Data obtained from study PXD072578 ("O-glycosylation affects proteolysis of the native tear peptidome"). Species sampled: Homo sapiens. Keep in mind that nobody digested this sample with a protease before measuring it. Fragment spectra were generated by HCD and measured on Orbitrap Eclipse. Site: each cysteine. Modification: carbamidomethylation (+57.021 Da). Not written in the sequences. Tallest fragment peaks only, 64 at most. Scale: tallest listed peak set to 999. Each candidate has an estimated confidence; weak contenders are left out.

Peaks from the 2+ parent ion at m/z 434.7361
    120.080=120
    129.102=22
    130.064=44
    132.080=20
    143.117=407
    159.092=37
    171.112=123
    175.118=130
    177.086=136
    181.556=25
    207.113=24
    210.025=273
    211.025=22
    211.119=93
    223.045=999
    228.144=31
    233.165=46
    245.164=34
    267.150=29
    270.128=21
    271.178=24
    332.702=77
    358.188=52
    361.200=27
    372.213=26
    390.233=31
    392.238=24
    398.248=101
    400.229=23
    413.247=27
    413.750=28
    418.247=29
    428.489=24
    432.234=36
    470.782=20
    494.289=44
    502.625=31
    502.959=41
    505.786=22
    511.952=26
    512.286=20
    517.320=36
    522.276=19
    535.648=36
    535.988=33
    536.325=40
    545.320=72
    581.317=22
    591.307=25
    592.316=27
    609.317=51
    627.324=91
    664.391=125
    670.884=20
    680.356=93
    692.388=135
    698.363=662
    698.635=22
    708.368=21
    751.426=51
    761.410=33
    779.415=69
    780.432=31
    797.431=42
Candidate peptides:
- AVARFFSA (99%)
Mods: none; Chemical formula: C41H61N11O10; Theoretical neutral mass: 867.4603 Da; Precursor error: -3.0 ppm; Bond coverage: 7 of 7; Organism: Homo sapiens
Fragment ions: 177.086 [y2]; 627.324 [y5]; 698.363 [y6]; 797.431 [y7]; 171.112 [b2]; 398.248 [b4]; 545.320 [b5]; 692.388 [b6]; 779.415 [b7]; 609.317 [y5-H2O]; 680.356 [y6-H2O]; 761.410 [b7-H2O]; 143.117 [a2]; 664.391 [a6]; 751.426 [a7]; 228.144 [int. AR]; 120.080 [Imm-F]